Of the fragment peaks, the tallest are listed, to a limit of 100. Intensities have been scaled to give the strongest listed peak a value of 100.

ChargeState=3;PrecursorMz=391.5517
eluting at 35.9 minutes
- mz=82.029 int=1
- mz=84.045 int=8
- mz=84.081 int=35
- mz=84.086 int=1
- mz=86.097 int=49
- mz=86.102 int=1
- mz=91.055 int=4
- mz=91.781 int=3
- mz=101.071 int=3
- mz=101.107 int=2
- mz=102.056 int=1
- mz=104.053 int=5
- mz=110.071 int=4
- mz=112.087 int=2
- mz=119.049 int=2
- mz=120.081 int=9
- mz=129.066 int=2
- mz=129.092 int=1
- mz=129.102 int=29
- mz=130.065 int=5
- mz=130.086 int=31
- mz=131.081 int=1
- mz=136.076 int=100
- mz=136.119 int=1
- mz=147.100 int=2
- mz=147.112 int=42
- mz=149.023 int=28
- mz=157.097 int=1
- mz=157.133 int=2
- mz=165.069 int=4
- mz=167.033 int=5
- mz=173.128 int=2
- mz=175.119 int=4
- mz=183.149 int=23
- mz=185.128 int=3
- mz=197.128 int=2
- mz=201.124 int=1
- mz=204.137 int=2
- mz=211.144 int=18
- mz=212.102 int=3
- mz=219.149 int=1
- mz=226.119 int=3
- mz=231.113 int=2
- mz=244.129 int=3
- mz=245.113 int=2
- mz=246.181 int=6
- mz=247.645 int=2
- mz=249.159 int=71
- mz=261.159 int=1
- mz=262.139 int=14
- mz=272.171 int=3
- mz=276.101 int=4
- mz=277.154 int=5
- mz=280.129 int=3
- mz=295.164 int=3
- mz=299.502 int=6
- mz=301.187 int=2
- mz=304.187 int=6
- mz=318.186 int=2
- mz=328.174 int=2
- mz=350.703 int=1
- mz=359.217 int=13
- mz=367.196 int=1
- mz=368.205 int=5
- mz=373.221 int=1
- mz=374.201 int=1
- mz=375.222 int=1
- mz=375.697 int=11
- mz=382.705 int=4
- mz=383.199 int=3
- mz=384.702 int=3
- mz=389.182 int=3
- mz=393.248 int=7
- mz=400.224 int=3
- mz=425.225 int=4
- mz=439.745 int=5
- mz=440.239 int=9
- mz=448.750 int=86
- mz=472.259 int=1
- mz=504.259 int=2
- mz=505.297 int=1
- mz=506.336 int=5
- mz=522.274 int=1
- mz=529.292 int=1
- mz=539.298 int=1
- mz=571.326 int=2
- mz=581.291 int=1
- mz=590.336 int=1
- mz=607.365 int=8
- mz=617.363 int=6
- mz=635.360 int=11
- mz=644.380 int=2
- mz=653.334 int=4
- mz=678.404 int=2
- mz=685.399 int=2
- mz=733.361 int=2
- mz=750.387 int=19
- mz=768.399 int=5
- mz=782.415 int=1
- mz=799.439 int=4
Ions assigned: 147.112 is y1 +K; 262.139 is y2 +D; 375.222 is y3 +L; 529.292 is y5 +GP; 685.399 is y6 +R; 799.439 is y7 +N; 400.224 is y7++; 448.750 is y8++ +P; 299.502 is y8+++; 277.154 is b2 +YI; 129.102 is y1-H2O; 130.086 is y1-NH3; 244.129 is y2-H2O; 245.113 is y2-NH3; 782.415 is y7-NH3; 439.745 is y8-H2O++; 440.239 is y8-NH3++; 249.159 is a2; 183.149 is internal IP-CO; 211.144 is internal IP; 212.102 is internal PN; 328.174 is internal NRG; 368.205 is internal PNR; 425.225 is internal PNRG; 522.274 is internal PNRGP; 635.360 is internal PNRGPL; 84.081 is K-NH3 immonium; 86.097 is L/I immonium; 101.107 is K immonium; 112.087 is R-NH3 immonium; 136.076 is Y immonium
Ranked matches:
1. YIPNRGPLDK, probability 99%
Modifications: none | Error: -1.4 ppm | Neutral mass: 1171.633 Da | Residues whose order the peaks leave open: Y1-I2, G6-P7

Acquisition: The biological material was derived from Mus musculus. Sample conditions: material: retina; genotype: wild type; health: healthy; time: postnatal day 38; setting: dark rearing to postnatal day 28, then cyclic light rearing for 9 days; sex: female. Digest: trypsin. The instrument in this experiment was Q Exactive; ions were fragmented by HCD.